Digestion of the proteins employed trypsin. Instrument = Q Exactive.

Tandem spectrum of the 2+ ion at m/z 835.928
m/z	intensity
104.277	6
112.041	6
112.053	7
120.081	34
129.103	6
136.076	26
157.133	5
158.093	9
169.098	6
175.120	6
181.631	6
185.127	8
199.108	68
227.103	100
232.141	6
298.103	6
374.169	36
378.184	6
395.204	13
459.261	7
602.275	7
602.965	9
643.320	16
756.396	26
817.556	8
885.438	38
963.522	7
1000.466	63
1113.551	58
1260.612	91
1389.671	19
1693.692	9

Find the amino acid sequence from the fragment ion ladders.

The precursor's neutral mass is 1669.841 Da, given m/z 835.928 and charge 2+.

y ions in order from the C-terminus, measured from water plus a proton (19.018):
y1 175.120: +156.102 = R
y2 232.141: +57.021 = G
y3 395.204: +163.063 = Y
y5 643.320: +248.116 = a gap that may be F + T (this step gives no order)
y6 756.396: +113.076 = L/I
y7 885.438: +129.042 = E
y8 1000.466: +115.028 = D
y9 1113.551: +113.085 = L/I
y10 1260.612: +147.061 = F
y11 1389.671: +129.059 = E
Taking the last y ion from MH+ leaves 281.18 = a gap (residues unknown)

That gives [281.18]EFLDEL[248.116]YGR; these steps do not settle the rest. I and L are not distinguished.

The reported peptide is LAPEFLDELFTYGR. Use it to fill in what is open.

281.18 = LAP (calculated 281.174)
248.116 = FT (calculated 248.116)
Its calculated mass is 1669.835 Da, and the precursor gives 1669.841.

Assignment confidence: 0.99
Peak identities:
175.120: y1
232.141: y2
395.204: y3
643.320: y5
756.396: y6
885.438: y7
1000.466: y8
1113.551: y9
1260.612: y10
1389.671: y11
185.127: b2
158.093: y1-NH3
378.184: y3-NH3
157.133: a2
199.108: internal PE-CO
227.103: internal PE
374.169: internal PEF
602.275: internal PEFLD
120.081: imm F
136.076: imm Y